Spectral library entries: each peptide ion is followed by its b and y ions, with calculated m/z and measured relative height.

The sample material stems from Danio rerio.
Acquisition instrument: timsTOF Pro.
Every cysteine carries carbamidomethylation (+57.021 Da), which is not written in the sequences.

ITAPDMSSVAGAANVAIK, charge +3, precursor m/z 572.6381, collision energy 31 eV
'260.197': 33 (y2)
'286.176': 47 (b3)
'331.234': 37 (y3)
'343.713': 81 (y7^2)
'383.229': 36 (b4)
'430.302': 84 (y4)
'457.277': 13 (y10^2)
'498.256': 36 (b5)
'544.345': 50 (y5)
'615.382': 90 (y6)
'629.296': 53 (b6)
'686.420': 47 (y7)
'715.869': 57 (y15^2)
'716.328': 34 (b7)
'743.441': 56 (y8)
'751.388': 39 (y16^2)
'803.360': 100 (b8)
'814.478': 30 (y9)
'902.429': 36 (b9)
'913.547': 14 (y10)
'1000.579': 16 (y11)
'1087.611': 27 (y12)
'1430.731': 29 (y15)

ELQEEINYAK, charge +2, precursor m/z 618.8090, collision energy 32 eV
'218.150': 43 (y2)
'243.134': 47 (b2)
'371.193': 20 (b3)
'381.213': 32 (y3)
'495.256': 100 (y4)
'500.235': 45 (b4)
'608.340': 44 (y5)
'629.278': 28 (b5)
'737.383': 71 (y6)
'742.362': 34 (b6)
'866.425': 30 (y7)
'994.484': 18 (y8)

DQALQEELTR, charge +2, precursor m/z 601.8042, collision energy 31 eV
'244.093': 100 (b2)
'276.167': 33 (y2)
'315.130': 93 (b3)
'389.251': 16 (y3)
'518.293': 58 (y4)
'556.273': 51 (b5)
'647.336': 44 (y5)
'775.394': 89 (y6)
'888.479': 35 (y7)
'959.516': 60 (y8)

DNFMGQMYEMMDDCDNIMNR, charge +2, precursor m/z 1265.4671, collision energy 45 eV
'230.077': 100 (b2)
'289.162': 81 (y2)
'377.146': 82 (b3)
'420.202': 37 (y3)
'508.186': 69 (b4)
'533.286': 92 (y4)
'565.208': 55 (b5)
'647.329': 100 (y5)
'693.266': 16 (b6)
'762.356': 18 (y6)
'824.307': 90 (b7)
'987.370': 34 (b8)
'1037.414': 16 (y8)
'1116.412': 74 (b9)
'1152.441': 32 (y9)
'1247.453': 97 (b10)
'1414.522': 47 (y11)

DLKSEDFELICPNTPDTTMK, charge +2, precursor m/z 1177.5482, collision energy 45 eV
'278.153': 35 (y2)
'444.245': 35 (b4)
'480.249': 44 (y4)
'573.288': 13 (b5)
'595.276': 48 (y5)
'688.315': 100 (b6)
'692.328': 57 (y6)
'835.383': 23 (b7)
'964.426': 43 (b8)
'1004.472': 57 (y9)
'1077.510': 13 (b9)
'1164.502': 30 (y10)
'1190.594': 18 (b10)
'1350.625': 11 (b11)

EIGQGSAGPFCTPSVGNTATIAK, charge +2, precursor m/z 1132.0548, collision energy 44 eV
'218.150': 20 (y2)
'331.234': 85 (y3)
'428.214': 100 (b4)
'432.282': 72 (y4)
'485.235': 17 (b5)
'503.319': 85 (y5)
'572.267': 72 (b6)
'604.366': 50 (y6)
'643.305': 78 (b7)
'700.326': 33 (b8)
'718.409': 31 (y7)
'775.431': 33 (y8)
'874.499': 57 (y9)
'944.447': 67 (b10)
'1058.584': 35 (y11)
'1104.478': 44 (b11)
'1159.632': 19 (y12)
'1205.526': 17 (b12)
'1319.662': 83 (y13)
'1563.784': 72 (y15)

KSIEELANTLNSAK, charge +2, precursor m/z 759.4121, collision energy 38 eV
'419.225': 46 (y4)
'587.304': 100 (b5)
'633.357': 66 (y6)
'700.388': 39 (b6)
'771.425': 14 (b7)
'818.437': 12 (y8)
'885.468': 29 (b8)
'931.521': 12 (y9)
'986.515': 32 (b9)
'1060.563': 55 (y10)
'1302.690': 22 (y12)

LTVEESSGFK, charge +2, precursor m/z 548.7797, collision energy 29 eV
'294.181': 40 (y2)
'314.207': 15 (b3)
'351.203': 53 (y3)
'438.235': 57 (y4)
'525.267': 100 (y5)
'572.293': 26 (b5)
'654.309': 49 (y6)
'783.352': 66 (y7)
'882.420': 71 (y8)
'983.468': 40 (y9)

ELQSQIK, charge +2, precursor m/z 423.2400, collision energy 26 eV
'260.197': 50 (y2)
'371.193': 26 (b3)
'388.255': 26 (y3)
'458.225': 25 (b4)
'475.287': 85 (y4)
'603.346': 100 (y5)
'699.367': 40 (b6)
'716.430': 49 (y6)